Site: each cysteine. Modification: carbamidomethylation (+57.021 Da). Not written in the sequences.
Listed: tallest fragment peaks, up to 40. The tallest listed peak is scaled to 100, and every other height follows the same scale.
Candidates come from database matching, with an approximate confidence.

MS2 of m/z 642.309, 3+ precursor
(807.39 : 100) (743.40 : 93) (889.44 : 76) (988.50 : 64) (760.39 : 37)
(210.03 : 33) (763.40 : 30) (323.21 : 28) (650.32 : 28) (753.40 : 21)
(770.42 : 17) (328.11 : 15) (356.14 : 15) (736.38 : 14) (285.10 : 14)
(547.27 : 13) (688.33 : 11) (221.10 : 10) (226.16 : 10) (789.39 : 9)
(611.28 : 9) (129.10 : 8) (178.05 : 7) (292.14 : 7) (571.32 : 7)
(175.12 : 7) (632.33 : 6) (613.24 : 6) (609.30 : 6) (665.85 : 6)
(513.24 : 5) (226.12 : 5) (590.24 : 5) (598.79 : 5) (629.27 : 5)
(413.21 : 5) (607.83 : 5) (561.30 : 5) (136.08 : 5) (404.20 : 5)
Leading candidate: M[Oxidation]HAPPKPDDIPVM[Oxidation]ETSK
Confidence in the match: 90%
PTMs: oxidation on M1 and oxidation on M13
Molecular formula: C82H133N21O28S2
Calculated mass: 1923.9070 Da
Intensity explained: 58%
Cleavages seen: 6 of 16
Protein match: NAD(P)H dehydrogenase (quinone) (CHLRE_10g456000v5, A8I0H0)
Species: Chlamydomonas reinhardtii
Observed mass: 1923.905 Da
Stretches of unproven order: K6-I10, P11-V12, M13-K17
Assigned peaks:
y1-H2O	129.10
b2-CH4SO	221.10
b2	285.10
b3-CH4SO	292.14
internal PPK	323.21
internal PDD	328.11
b3	356.14
y7(2+)	404.20
y5-CH4SO	547.27
y5	611.28
internal PPKPDD	650.32
y12(2+)	688.33
y7-CH4SO	743.40
y7-H2O	789.39
y7	807.39
y16(2+)	889.44

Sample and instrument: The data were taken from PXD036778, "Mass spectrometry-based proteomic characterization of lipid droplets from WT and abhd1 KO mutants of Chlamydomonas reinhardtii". The sample was taken from Chlamydomonas reinhardtii. Recorded for this sample: material: isolated lipid droplets; treatment: nitrogen starvation; genotype: abhd1-2 knockout. Digestion protease: trypsin. The data come from Q Exactive HF.